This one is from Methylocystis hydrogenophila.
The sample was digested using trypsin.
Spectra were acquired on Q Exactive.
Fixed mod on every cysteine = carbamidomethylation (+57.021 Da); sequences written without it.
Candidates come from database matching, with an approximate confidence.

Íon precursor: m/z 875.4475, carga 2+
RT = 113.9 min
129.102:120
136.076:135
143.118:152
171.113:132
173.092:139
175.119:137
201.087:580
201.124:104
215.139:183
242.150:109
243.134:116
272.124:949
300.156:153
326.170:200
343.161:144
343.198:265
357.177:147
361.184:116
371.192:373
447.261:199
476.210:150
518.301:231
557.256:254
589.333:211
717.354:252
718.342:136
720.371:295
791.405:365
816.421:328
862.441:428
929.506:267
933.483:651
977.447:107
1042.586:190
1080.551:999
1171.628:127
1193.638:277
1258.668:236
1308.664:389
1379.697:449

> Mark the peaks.
447.261	y4
589.333	y6
720.371	y7
791.405	y8
862.441	y9
933.483	y10
1080.551	y11
1193.638	y12
1308.664	y13
1379.697	y14
201.087	b2
272.124	b3
371.192	b4
557.256	b6
129.102	y1-H2O
173.092	a2
343.198	a4
143.118	int(AV-CO)
171.113	int(AV)
242.150	int(AVA)
300.156	int(EAV)
357.177	int(AVAD)

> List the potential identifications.
1. AEAVADIFAAAMAAAQTK | high, 99%

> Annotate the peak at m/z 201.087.
Identity of m/z 201.087: b2 - the first 2 residues (AE), charge 1+.